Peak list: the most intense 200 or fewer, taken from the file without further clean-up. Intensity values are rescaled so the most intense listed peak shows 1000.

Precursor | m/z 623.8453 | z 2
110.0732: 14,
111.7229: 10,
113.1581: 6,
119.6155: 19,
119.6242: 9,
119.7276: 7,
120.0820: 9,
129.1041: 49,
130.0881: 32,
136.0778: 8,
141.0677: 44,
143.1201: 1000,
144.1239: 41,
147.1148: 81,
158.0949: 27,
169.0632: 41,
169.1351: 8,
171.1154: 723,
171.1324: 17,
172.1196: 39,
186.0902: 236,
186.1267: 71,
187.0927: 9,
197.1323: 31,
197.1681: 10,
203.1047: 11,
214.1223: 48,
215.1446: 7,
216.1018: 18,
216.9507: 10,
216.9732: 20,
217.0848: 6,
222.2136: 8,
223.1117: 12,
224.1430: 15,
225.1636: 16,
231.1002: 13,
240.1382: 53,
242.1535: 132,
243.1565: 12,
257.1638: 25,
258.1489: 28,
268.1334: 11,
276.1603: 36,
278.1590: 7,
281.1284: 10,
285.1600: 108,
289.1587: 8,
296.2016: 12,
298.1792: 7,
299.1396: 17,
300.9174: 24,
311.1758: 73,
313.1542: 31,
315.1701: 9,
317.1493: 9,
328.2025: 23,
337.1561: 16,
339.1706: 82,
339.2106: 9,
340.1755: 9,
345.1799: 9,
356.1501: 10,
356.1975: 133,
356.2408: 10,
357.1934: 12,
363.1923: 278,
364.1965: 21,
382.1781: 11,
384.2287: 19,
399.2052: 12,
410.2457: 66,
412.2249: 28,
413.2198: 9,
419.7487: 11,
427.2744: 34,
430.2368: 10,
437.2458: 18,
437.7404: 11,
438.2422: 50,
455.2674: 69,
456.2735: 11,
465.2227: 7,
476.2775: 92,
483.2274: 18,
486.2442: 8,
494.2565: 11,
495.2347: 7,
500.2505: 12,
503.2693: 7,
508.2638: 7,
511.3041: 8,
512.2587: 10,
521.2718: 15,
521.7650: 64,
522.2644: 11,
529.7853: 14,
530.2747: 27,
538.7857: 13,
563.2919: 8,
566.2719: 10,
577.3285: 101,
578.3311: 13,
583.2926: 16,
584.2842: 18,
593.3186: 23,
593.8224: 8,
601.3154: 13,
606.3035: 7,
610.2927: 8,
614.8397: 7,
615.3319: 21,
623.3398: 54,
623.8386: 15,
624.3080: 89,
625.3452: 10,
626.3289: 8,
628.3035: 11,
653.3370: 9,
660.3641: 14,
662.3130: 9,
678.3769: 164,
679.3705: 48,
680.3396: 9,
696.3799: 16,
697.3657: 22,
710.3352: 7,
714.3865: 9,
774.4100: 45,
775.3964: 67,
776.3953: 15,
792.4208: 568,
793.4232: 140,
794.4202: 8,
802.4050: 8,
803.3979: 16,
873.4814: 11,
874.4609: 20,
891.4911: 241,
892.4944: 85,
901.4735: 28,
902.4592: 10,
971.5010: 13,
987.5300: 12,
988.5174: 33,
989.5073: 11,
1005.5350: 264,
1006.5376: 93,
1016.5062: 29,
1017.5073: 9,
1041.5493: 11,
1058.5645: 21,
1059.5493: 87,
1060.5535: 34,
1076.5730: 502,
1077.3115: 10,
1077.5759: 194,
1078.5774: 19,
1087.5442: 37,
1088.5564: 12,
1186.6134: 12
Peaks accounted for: 147.1148 (y(1)), 276.1603 (y(2)), 363.1923 (y(3)), 476.2775 (y(4)), 577.3285 (y(5)), 678.3769 (y(6)), 792.4208 (y(7)), 891.4911 (y(8)), 1005.5350 (y(9)), 503.2693 (y(9)^2+), 1076.5730 (y(10)), 538.7857 (y(10)^2+), 171.1154 (b(2)), 242.1535 (b(3)), 356.1975 (b(4)), 455.2674 (b(5)), 129.1041 (y(1)-H2O), 130.0881 (y(1)-NH3), 258.1489 (y(2)-H2O), 345.1799 (y(3)-H2O), 660.3641 (y(6)-H2O), 774.4100 (y(7)-H2O), 775.3964 (y(7)-NH3), 873.4814 (y(8)-H2O), 874.4609 (y(8)-NH3), 437.2458 (y(8)-H2O^2+), 437.7404 (y(8)-NH3^2+), 987.5300 (y(9)-H2O), 988.5174 (y(9)-NH3), 1058.5645 (y(10)-H2O), 1059.5493 (y(10)-NH3), 529.7853 (y(10)-H2O^2+), 530.2747 (y(10)-NH3^2+), 224.1430 (b(3)-H2O), 339.1706 (b(4)-NH3), 438.2422 (b(5)-NH3), 653.3370 (b(7)-NH3), 143.1201 (a(2)), 328.2025 (a(4)), 427.2744 (a(5)), 614.8397 (precursor-H2O^2+), 615.3319 (precursor-NH3^2+), 158.0949 (AN-CO internal), 186.0902 (AN internal), 186.1267 (NV-CO internal), 203.1047 (TT internal), 214.1223 (NV internal), 216.1018 (NT internal), 217.0848 (SE internal), 285.1600 (VAN internal), 299.1396 (NTT-H2O internal), 315.1701 (VNT internal), 317.1493 (NTT internal), 384.2287 (VANV internal), 399.2052 (ANVN internal), 430.2368 (NTTI internal), 144.1239 (a(2) iso1), 172.1196 (b(2) iso1), 187.0927 (AN internal iso1), 243.1565 (b(3) iso1), 340.1755 (b(4)-NH3 iso1), 364.1965 (y(3) iso1), 456.2735 (b(5) iso1), 578.3311 (y(5) iso1), 776.3953 (y(7)-NH3 iso1), 793.4232 (y(7) iso1), 794.4202 (y(7) iso2), 892.4944 (y(8) iso1), 1006.5376 (y(9) iso1), 1060.5535 (y(10)-NH3 iso1), 1077.5759 (y(10) iso1), 1078.5774 (y(10) iso2)
What it could be: {"AVANVNTTISEK": 0.99}
Formula: C52H91N15O20 | Matched intensity: 81% | Backbone bonds with an ion: 10 of 11 | Source protein: Enolase (eno, A0A1D2K5L8) | Organism: Brochothrix thermosphacta | Neutral mass: 1245.676 Da | Order not fixed by the main ion series: A1-V2

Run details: The sample was digested using trypsin. Fragmentation by HCD; spectra measured on Q Exactive HF-X.